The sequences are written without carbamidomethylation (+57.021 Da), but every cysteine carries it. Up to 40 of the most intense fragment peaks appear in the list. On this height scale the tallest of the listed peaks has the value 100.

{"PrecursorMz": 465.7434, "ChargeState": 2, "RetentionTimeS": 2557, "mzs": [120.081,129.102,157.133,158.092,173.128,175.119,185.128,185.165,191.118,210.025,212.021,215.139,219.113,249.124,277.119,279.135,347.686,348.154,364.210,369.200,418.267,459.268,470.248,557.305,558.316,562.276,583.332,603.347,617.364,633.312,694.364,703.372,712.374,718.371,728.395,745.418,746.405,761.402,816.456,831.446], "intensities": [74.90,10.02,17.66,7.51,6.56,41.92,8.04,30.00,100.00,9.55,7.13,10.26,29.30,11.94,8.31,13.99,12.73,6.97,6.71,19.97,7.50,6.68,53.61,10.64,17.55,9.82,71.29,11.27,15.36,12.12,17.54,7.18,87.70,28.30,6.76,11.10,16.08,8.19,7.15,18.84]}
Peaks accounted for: 120.08: immonium F | 158.09: y1-NH3 | 175.12: y1 | 191.12: a2 | 215.14: internal-LT | 219.11: b2 | 249.12: internal-FE-CO | 277.12: internal-FE | 347.69: y6-H2O++ | 348.15: b3 | 369.20: y3 | 470.25: y4 | 583.33: y5 | 694.36: y6-H2O | 712.37: y6
Candidate sequences:
#1 AFELTGHR 99%
Chemical formula: C41H63N13O12 | Monoisotopic mass: 929.4719 Da | Explained intensity: 65% | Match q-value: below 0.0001 | Source protein: 1-deoxy-D-xylulose-5-phosphate synthase (dxs, P9WNS3) | Residues whose order the peaks leave open: A1-F2, G6-H7

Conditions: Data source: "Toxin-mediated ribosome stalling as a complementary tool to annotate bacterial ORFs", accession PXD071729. Biological source: Mycobacterium tuberculosis H37Rv. Cleavage enzyme: trypsin. Recorded on Orbitrap Eclipse.